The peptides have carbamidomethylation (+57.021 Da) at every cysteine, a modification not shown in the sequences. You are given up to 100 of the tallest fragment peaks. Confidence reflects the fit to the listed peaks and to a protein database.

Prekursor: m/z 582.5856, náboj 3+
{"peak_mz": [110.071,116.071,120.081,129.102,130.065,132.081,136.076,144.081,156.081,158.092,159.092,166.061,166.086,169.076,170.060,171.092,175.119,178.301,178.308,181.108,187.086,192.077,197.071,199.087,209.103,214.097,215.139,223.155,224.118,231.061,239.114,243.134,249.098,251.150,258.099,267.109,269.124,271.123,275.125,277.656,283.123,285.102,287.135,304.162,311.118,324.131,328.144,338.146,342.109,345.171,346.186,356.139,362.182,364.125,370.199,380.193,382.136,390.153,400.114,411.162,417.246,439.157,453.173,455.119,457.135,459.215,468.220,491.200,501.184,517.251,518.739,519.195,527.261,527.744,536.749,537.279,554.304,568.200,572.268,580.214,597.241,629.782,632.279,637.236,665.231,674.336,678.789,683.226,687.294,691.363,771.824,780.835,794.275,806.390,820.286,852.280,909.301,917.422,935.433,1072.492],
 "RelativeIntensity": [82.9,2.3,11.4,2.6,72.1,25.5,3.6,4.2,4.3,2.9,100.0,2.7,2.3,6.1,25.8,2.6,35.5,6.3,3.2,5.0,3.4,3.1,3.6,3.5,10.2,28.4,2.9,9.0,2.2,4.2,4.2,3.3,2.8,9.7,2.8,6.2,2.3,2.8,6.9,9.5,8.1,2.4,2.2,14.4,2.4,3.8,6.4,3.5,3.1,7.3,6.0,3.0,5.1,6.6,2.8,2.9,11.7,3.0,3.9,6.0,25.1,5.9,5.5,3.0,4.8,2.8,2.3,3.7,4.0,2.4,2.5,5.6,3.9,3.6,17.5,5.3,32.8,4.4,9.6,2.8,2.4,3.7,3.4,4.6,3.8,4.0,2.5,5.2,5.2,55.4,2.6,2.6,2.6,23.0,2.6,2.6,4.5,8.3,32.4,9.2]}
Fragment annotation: 110.071 imm(H), 158.092 y1-NH3, 159.092 imm(W), 175.119 y1, 181.108 internal AH-CO, 209.103 internal AH, 215.139 internal IE-CO, 223.155 internal HI-CO, 231.061 internal DD, 239.114 internal HE-CO, 243.134 internal IE, 249.098 internal HE-H2O, 251.150 internal HI, 267.109 internal HE, 275.125 internal HH, 277.656 y4++, 287.135 y2-NH3, 304.162 y2, 324.131 internal DAH, 338.146 internal AHE, 345.171 a2, 346.186 y5++, 362.182 internal HIE-H2O, 364.125 internal HED-H2O, 380.193 internal HIE, 382.136 internal HED, 390.153 internal DHH, 417.246 y3, 439.157 internal DDAH, 453.173 internal DAHE, 459.215 y7-H2O++, 468.220 y7++, 517.251 internal HHIE, 519.195 b8-H2O++, 527.744 y8-H2O++, 536.749 y8++, 537.279 y4-NH3, 554.304 y4, 572.268 y9++, 629.782 y10++, 674.336 y5-NH3, 687.294 y11++, 691.363 y5, 771.824 y12-NH3++, 806.390 y6, 917.422 y7-H2O, 935.433 y7, 1072.492 y8
Best match: WWDDAHEDHHIER
Reliability: high, 99%
Mass error: +0.4 ppm; Intensity explained: 65%; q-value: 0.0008; Peptide ends: one end was not made by the enzyme

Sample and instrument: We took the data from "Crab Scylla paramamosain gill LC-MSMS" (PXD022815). The origin of the sample is Scylla paramamosain. The proteins underwent trypsin digestion. Note that the data were acquired on Orbitrap Fusion Lumos with HCD fragmentation.